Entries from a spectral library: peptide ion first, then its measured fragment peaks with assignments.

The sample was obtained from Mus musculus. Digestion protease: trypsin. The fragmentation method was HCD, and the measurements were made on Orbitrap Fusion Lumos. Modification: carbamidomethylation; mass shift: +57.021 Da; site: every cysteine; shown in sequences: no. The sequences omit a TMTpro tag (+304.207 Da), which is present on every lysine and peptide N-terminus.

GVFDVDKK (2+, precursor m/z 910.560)
104.1071 / 8
110.0711 / 6
116.2863 / 6
117.7131 / 7
138.2194 / 7
151.7941 / 7
175.1189 / 14
178.2554 / 48
178.2654 / 55
192.6640 / 9
230.1702 / 93
232.1776 / 17
305.2142 / 43 (cleaved tag)
348.2573 / 17
362.2359 / 48 (b1)
388.2877 / 30
402.5227 / 11
417.2475 / 10
433.3092 / 15 (a2)
442.3132 / 19
451.3212 / 62 (y1)
461.3051 / 40 (b2)
497.2844 / 17
549.3615 / 10 (y4^2)
556.3323 / 11
608.3754 / 15 (b3)
654.4615 / 13
723.4014 / 76 (b4)
723.4839 / 19
726.4976 / 19
729.4981 / 10
750.9048 / 11
822.4690 / 17 (b5)
838.5060 / 9
839.5078 / 10
867.9530 / 11
883.6219 / 100 (y2)
937.4937 / 87 (b6)
937.5825 / 9
940.5950 / 14
998.6504 / 32 (y3)
1097.7195 / 38 (y4)
1212.7493 / 13 (y5)
1269.6740 / 10
1341.8026 / 12 (y6-H2O)
1359.8090 / 24 (y6)
1369.8008 / 23 (b7)
1515.9126 / 15
1590.9551 / 22
1644.9757 / 12
1659.9753 / 66
1661.9963 / 41
1662.9896 / 73
1663.9913 / 89
1781.8398 / 14
Conf.: firm

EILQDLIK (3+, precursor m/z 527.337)
100.3892 / 2
101.0710 / 8 (Q immonium)
105.8511 / 2
110.0710 / 2
120.0816 / 2
122.0025 / 2
137.5114 / 2
138.4158 / 2
156.6711 / 2
158.9633 / 2
178.2573 / 47
178.2672 / 13
185.6913 / 3
193.8593 / 2
199.1805 / 5
201.1234 / 4
226.0824 / 3
227.0663 / 8
230.1701 / 8
244.0933 / 21 (internal QD)
282.7060 / 4 (y2^2)
305.2142 / 5 (cleaved tag)
330.7165 / 8
340.1503 / 6
348.2563 / 5
357.1758 / 11 (internal LQD)
388.2895 / 4
404.1962 / 3
434.2576 / 28 (b1)
450.3169 / 6
451.3204 / 100 (y1)
452.2600 / 4
483.8211 / 11
513.3387 / 4
519.3470 / 5 (a2)
546.3416 / 4
547.3416 / 82 (b2)
564.4044 / 68 (y2)
632.4270 / 4 (a3)
660.4254 / 59 (b3)
677.4879 / 8 (y3)
788.4825 / 9 (b4)
792.5143 / 11 (y4)
902.5142 / 4
903.5106 / 72 (b5)
1016.5948 / 9 (b6)
1059.4768 / 3
1144.5425 / 3
1562.2971 / 3
Conf.: firm

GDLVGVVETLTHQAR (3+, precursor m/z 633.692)
110.0712 / 9 (H immonium)
120.0805 / 10
136.0757 / 31
158.9636 / 10
169.0968 / 7
169.1333 / 11
175.1187 / 7 (y1)
178.2556 / 34
178.2655 / 40
187.1434 / 6
197.1285 / 17
201.1235 / 14 (internal DL-CO)
229.1188 / 9 (internal DL)
230.1701 / 10
232.1774 / 5
298.1401 / 15
298.1765 / 24
305.2143 / 20 (cleaved tag)
306.6642 / 6 (y5^2)
345.2117 / 8
349.1869 / 7
373.7219 / 10
374.2162 / 7 (y3)
388.2870 / 16
404.2835 / 36
418.2369 / 6
418.2980 / 6
420.2421 / 12
423.2567 / 5
451.3205 / 27
461.3038 / 5
466.2297 / 6
477.2636 / 31 (b2)
511.2749 / 17 (y4)
527.7875 / 6 (y9^2)
532.3879 / 9
548.3356 / 10
562.3557 / 6 (a3)
564.4039 / 16
567.3109 / 39
572.3727 / 35
590.3480 / 51 (b3)
612.3216 / 28 (y5)
637.3994 / 8
645.3884 / 30
652.3995 / 10
680.3950 / 49
689.4156 / 24 (b4)
725.4055 / 14 (y6)
740.4616 / 5
746.4377 / 100 (b5)
815.4624 / 5
817.5072 / 6 (a6)
826.4547 / 33 (y7)
837.4769 / 5
843.4581 / 19
845.5063 / 44 (b6)
869.5067 / 13
937.4854 / 8 (y8-H2O)
942.5298 / 5
955.4932 / 45 (y8)
968.5764 / 7
1054.5638 / 35 (y9)
1210.6547 / 14 (y11)
Conf.: firm

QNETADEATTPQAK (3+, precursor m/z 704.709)
115.0865 / 12
124.0380 / 9
145.3118 / 9
149.0098 / 10
149.0532 / 9
149.0886 / 9
149.0969 / 8
149.1066 / 10
149.1148 / 15
149.1235 / 16
149.1329 / 45
149.1420 / 65
149.1526 / 84
149.1621 / 48
149.1713 / 27
149.1797 / 19
149.1895 / 9
149.1971 / 11
155.0819 / 11
158.9641 / 10
162.7784 / 9
178.0540 / 10
178.2594 / 97
185.0922 / 21
210.0253 / 66
211.5150 / 10
211.9054 / 9
226.1192 / 31
230.1701 / 20
245.0767 / 23
267.3907 / 9
288.1202 / 17 (internal TAD)
305.2155 / 20 (cleaved tag)
323.2257 / 33
374.2382 / 39 (y4^2)
377.4122 / 10
380.2019 / 16
389.2083 / 26
433.2733 / 19 (b1)
451.3212 / 51 (y1)
473.7368 / 17
522.3577 / 63 (y2)
547.2126 / 15
547.3156 / 21 (b2)
593.8176 / 10
596.5213 / 12
645.6608 / 12
650.4169 / 22 (y3)
676.3608 / 35 (b3)
696.3620 / 14
696.8621 / 18
747.4710 / 100 (y4)
777.4058 / 30 (b4)
848.4423 / 21 (b5)
849.4517 / 28
852.0759 / 12
963.4819 / 22 (b6)
964.4730 / 30
1092.5239 / 17 (b7)
1093.5229 / 26
1094.5129 / 18
1164.5505 / 16
1527.6333 / 14
1619.5768 / 13
Conf.: firm